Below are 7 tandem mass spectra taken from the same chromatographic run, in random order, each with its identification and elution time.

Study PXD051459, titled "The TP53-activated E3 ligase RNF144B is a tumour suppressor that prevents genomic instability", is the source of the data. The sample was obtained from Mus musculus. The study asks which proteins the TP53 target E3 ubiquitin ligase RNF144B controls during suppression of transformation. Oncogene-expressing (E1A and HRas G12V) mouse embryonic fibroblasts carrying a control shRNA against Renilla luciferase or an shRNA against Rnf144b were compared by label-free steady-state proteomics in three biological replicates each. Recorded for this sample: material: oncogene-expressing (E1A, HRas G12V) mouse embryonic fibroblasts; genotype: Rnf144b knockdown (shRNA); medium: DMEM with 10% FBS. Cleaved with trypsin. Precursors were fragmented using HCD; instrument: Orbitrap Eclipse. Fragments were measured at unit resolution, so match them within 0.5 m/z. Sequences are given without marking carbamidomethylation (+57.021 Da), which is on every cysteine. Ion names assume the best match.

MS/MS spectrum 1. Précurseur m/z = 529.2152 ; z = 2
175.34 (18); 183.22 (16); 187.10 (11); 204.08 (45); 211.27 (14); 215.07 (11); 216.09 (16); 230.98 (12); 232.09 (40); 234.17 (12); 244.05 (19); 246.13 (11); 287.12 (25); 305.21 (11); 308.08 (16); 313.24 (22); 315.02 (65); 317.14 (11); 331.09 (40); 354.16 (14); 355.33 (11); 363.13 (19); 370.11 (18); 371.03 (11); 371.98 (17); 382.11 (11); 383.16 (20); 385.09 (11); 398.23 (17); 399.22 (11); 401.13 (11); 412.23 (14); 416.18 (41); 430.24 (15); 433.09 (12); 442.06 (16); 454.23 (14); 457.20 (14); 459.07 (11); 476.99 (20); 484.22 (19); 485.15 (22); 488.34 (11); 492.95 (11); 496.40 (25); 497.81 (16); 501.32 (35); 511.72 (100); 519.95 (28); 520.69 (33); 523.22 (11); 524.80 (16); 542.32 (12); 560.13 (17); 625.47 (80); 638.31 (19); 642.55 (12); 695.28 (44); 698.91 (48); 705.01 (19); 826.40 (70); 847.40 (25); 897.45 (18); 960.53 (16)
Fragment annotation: y6 at 638.31 | y7 at 695.28 | y8 at 826.40 | y9 at 897.45 | a2 at 204.08 | b2 or y2 at 232.09 | b3 or y3 at 363.13 | precursor-H2O++ at 520.69
Match: CAMGSSTMGR (confidence 99%)
Elution time: 16.5 minutes

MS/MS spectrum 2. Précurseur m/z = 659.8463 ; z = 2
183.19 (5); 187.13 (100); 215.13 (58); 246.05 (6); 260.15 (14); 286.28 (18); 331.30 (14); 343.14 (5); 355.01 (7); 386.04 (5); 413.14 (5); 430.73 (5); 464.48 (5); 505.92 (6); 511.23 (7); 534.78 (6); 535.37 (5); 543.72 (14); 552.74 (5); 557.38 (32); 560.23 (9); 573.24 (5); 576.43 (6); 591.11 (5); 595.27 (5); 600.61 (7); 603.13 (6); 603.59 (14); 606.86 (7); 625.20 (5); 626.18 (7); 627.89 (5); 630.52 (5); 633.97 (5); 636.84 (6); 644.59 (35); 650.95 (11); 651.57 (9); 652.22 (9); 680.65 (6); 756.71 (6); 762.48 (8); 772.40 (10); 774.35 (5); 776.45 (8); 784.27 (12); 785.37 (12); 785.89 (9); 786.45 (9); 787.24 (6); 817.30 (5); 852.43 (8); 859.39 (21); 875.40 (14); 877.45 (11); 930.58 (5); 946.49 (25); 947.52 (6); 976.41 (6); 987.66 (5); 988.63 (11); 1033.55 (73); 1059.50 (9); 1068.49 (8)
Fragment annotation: y2 at 260.15 | y3 at 331.30 | y5 at 557.38 | y6 at 644.59 | y7 at 772.40 | y9 at 946.49 | y10 at 1033.55 | y11++ at 552.74 | b2 at 215.13 | b3 at 286.28 | b8 at 762.48 | b11 at 1059.50 | a2 at 187.13 | b9 or y8 at 859.39 | precursor-H2O++ at 650.95 | y9 iso1 at 947.52
Match: TLASSSQSPEAIK (confidence 99%)
Elution time: 25.4 minutes

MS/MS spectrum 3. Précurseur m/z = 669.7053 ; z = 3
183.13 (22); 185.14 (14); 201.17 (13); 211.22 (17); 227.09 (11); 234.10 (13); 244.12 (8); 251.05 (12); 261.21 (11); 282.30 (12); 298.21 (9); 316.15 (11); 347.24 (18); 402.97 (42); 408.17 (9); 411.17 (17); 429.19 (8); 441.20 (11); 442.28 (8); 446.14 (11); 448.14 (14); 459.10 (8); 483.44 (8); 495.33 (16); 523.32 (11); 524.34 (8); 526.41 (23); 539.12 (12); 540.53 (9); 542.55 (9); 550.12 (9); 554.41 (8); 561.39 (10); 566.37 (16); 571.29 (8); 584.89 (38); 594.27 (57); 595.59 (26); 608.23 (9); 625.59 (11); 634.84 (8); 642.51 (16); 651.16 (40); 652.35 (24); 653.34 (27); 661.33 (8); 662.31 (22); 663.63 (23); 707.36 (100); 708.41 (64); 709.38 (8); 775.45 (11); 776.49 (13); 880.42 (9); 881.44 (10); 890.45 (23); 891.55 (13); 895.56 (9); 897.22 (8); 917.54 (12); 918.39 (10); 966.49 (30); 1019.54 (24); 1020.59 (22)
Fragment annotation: y2 at 234.10 | y3 at 347.24 | y5 at 561.39 | y6 at 662.31 | y7 at 775.45 | y8 at 890.45 | y9 at 1019.54 | y12++ at 651.16 | b2 at 251.05 | b5 at 594.27 | b7++ at 402.97 | b8 at 917.54 | b6 or y13++ at 707.36 | y8 iso1 at 891.55
Match: HLEDVLPLAEDITTILSK (confidence 99%)
Elution time: 94.7 minutes

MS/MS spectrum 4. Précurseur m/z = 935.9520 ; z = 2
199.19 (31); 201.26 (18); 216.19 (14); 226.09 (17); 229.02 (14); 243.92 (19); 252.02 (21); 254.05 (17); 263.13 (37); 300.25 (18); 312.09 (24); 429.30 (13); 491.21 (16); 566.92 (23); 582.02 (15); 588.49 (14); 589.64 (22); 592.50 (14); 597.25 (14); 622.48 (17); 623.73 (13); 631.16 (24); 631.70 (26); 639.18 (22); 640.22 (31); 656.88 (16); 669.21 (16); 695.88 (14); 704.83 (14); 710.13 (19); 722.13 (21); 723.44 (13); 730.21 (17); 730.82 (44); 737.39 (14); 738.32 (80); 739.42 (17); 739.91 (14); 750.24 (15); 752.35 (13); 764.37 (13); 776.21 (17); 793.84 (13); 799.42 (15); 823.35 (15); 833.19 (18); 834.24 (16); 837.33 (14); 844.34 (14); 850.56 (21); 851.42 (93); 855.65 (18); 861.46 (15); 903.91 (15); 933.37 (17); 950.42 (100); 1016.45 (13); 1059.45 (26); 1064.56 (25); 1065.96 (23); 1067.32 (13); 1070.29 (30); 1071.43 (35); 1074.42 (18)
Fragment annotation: y2 at 263.13 | b2 at 252.02 | b7 at 639.18 | b8 at 738.32 | b9 at 851.42 | b10 at 950.42 | b11 at 1064.56 | b13++ at 640.22 | b8 iso1 at 739.42
Match: NHSEGGGVIVNNTESILM (confidence 99%)
Elution time: 70.4 minutes

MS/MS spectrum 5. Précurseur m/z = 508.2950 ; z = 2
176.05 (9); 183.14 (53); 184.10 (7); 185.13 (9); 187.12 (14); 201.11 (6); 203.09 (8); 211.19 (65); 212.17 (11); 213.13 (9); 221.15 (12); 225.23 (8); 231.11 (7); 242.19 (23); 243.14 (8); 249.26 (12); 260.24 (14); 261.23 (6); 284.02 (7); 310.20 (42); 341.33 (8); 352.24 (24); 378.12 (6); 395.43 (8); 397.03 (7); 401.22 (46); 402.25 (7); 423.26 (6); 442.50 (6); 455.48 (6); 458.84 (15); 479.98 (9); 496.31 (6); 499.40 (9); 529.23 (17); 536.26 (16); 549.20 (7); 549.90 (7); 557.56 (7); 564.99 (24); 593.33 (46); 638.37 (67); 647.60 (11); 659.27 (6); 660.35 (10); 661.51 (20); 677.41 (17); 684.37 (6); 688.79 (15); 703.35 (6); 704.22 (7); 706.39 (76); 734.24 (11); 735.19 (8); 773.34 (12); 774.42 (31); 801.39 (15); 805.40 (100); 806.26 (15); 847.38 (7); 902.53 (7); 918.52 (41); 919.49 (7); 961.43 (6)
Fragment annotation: y4 at 536.26 | y5 at 593.33 | y6 at 706.39 | y7 at 805.40 | y8 at 918.52 | b2 at 211.19 | b4 at 423.26 | a2 at 183.14 | y2 or b3 at 310.20 | precursor-H2O++ at 499.40 | y7 iso1 at 806.26 | y8 iso1 at 919.49
Match: PLVLGPEYK (confidence 99%)
Elution time: 49.0 minutes

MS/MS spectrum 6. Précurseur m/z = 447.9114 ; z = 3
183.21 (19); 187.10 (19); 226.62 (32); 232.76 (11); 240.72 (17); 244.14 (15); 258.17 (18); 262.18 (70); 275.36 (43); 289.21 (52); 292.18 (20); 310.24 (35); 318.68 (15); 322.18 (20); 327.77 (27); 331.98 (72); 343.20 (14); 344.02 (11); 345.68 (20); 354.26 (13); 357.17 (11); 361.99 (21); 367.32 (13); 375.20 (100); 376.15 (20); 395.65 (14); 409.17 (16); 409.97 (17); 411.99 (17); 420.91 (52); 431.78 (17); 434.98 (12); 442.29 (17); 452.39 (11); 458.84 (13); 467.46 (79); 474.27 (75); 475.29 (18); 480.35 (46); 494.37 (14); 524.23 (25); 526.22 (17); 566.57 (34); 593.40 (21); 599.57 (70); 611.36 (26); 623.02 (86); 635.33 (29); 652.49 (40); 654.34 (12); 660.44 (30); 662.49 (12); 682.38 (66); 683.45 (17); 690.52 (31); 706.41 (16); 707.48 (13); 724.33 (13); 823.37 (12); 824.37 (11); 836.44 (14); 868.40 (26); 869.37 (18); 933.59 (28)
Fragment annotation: y2 at 310.24 | y3 at 367.32 | y4 at 480.35 | y4++ at 240.72 | y5 at 593.40 | y6 at 690.52 | y6++ at 345.68 | y7++ at 409.97 | y12++ at 623.02 | b6 at 524.23 | b7 at 652.49 | b8++ at 375.20 | b9++ at 431.78 | y2-H2O at 292.18 | precursor-H2O+++ at 442.29
Match: PPGASNQPLLGYK (confidence 99%)
Elution time: 59.7 minutes

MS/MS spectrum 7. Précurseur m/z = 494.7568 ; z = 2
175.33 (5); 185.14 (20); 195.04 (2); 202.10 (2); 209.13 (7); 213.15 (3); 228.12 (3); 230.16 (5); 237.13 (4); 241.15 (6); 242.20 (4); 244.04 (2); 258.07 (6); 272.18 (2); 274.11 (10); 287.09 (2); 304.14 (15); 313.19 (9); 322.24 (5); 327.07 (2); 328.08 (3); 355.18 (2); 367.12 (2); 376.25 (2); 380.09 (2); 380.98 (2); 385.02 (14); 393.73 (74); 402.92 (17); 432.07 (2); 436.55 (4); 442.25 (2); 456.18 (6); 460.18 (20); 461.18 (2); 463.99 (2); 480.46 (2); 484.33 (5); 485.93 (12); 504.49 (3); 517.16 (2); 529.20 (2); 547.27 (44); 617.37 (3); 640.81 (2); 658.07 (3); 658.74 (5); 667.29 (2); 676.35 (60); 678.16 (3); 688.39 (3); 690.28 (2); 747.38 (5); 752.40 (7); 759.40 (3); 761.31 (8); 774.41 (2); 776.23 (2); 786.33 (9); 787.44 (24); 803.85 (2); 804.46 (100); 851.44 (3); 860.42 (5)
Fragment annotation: y2 at 304.14 | y4 at 460.18 | y5 at 547.27 | y5++ at 274.11 | y6 at 676.35 | y7 at 804.46 | y7++ at 402.92 | b2 at 185.14 | b3 at 313.19 | y2-NH3 at 287.09 | y7-H2O at 786.33 | y7-NH3 at 787.44 | y7-H2O++ at 393.73 | b7-H2O at 667.29 | precursor-H2O++ at 485.93 | y4 iso1 at 461.18
Match: AIQESGVER (confidence 99%)
Elution time: 14.7 minutes